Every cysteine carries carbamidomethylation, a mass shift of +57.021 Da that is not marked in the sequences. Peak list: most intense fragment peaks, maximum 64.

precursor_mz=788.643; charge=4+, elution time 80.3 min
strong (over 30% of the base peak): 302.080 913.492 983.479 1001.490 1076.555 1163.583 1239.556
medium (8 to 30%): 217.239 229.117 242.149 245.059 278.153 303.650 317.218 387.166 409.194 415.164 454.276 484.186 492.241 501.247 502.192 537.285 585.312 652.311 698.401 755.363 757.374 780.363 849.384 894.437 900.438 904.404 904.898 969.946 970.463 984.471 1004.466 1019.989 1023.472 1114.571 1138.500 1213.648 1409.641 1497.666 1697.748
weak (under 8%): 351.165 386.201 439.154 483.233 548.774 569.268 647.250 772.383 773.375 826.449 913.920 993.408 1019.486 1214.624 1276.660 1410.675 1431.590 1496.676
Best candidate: DLGTQKEQTIVIQSNSGLTDEEIDKMMK
Confidence in the match: secure, 99%
PTMs: none
Share of listed intensity explained: 44%
Backbone bonds with an ion: 17 of 27
Protein match: Chaperone protein DnaK (dnaK, O06942)
Position in protein: 460-487
Measured neutral mass: 3150.543 Da
Stretches of unproven order: D1-L2, G3-E7, I12-Q13, S14-N15, G17-L18, E22-I23, M27-K28
Interpreted peaks: [(229.117, "b2"), (242.149, "internal IQ"), (278.153, "y2"), (386.201, "internal QKE"), (409.194, "y3"), (492.241, "b9-H2O(2+)"), (501.247, "b9(2+)"), (537.285, "y4"), (548.774, "b10-H2O(2+)"), (652.311, "y5"), (755.363, "b7-NH3"), (772.383, "b7"), (849.384, "y15(2+)"), (894.437, "y7"), (900.438, "b8"), (904.404, "y16-H2O(2+)"), (904.898, "y16-NH3(2+)"), (969.946, "y17(2+)"), (983.479, "b9-H2O"), (984.471, "b9-NH3"), (1001.490, "b9"), (1019.486, "y18(2+)"), (1019.989, "y18(2+)+i"), (1023.472, "y8"), (1114.571, "b10"), (1138.500, "y9"), (1213.648, "b11"), (1239.556, "y10"), (1409.641, "y12"), (1496.676, "y13"), (1697.748, "y15")]

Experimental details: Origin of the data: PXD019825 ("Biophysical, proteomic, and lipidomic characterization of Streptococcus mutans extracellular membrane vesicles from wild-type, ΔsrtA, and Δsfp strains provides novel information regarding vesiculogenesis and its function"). The biological material was derived from Streptococcus mutans serotype C. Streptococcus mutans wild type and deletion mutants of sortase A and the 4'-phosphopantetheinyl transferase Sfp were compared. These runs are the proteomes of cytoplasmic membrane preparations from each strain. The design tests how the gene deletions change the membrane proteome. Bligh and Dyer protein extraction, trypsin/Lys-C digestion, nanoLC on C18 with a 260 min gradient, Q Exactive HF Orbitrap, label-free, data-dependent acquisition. The sample: material: cytoplasmic membrane; medium: Terleckyj defined medium; genotype: sfp deletion. Proteins were cut into peptides with trypsin. Acquisition was done on Q Exactive HF.